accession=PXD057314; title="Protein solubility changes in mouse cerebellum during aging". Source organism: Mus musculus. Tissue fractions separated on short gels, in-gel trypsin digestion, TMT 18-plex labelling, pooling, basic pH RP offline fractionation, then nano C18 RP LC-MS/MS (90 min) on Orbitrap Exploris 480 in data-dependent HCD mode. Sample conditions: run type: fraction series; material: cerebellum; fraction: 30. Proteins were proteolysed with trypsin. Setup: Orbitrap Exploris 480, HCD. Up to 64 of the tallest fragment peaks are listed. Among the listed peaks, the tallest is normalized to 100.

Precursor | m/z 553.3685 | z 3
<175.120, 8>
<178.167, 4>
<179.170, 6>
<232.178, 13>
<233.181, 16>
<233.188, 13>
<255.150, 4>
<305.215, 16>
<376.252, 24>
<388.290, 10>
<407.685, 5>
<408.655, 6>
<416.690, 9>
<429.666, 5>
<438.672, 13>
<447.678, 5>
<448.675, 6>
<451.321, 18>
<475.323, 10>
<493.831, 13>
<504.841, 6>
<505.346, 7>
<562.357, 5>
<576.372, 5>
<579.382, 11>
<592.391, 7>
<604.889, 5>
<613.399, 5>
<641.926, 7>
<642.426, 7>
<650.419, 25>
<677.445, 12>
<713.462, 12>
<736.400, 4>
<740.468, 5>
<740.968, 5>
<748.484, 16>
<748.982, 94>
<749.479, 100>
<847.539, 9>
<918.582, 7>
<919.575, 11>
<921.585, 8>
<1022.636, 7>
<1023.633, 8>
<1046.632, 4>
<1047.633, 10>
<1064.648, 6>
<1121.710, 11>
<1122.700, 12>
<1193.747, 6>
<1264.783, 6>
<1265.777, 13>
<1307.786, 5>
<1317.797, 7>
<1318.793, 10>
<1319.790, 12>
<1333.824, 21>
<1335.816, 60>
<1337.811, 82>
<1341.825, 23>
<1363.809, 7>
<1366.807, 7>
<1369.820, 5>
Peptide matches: {"(+304.21)-AVTK(+304.21)AQK(+304.21)": 0.90}
Modifications: a TMTpro tag on the N-terminus, a TMTpro tag on K4 and a TMTpro tag on K7
Formula: C56[13C]21H135N13[15N]6O19
Calculated monoisotopic mass: 1657.0708 Da
Precursor error: +7.7 ppm
Share of listed intensity explained: 16%
Bonds covered: 6 of 6
Stretches of unproven order: none
Annotated peaks: 305.215 tag ion, 376.252 b1, 451.321 y1, 475.323 b2, 504.841 b4++, 505.346 b4++ isotope, 562.357 y2-NH3, 576.372 b3, 579.382 y2, 592.391 y5++, 641.926 y6++, 642.426 y6++ isotope, 650.419 y3